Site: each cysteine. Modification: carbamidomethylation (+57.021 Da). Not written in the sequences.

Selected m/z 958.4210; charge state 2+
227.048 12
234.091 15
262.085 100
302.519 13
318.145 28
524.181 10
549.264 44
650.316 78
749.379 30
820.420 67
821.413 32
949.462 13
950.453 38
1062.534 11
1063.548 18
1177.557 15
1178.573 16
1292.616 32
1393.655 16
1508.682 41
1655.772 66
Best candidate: TCFDTNDLEAVTGTERS (0.99)
Mods: only the fixed ones | Chemical formula: C77H122N22O33S | Monoisotopic mass: 1914.8265 Da | Mass error: +0.5 ppm | Matched intensity: 55% | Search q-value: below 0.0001 | Stretches of unproven order: T1-C2, F3-D4, T5-N6, G13-S17
Fragment annotation: 234.091 a2, 262.085 b2, 524.181 b4, 549.264 y5, 650.316 y6, 749.379 y7, 820.420 y8, 949.462 y9, 1062.534 y10, 1177.557 y11

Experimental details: The sample comes from Microbacterium sp. Conditions of this sample: strain: HG3. The proteins were cleaved with trypsin. Mass spectrometer: Q Exactive HF.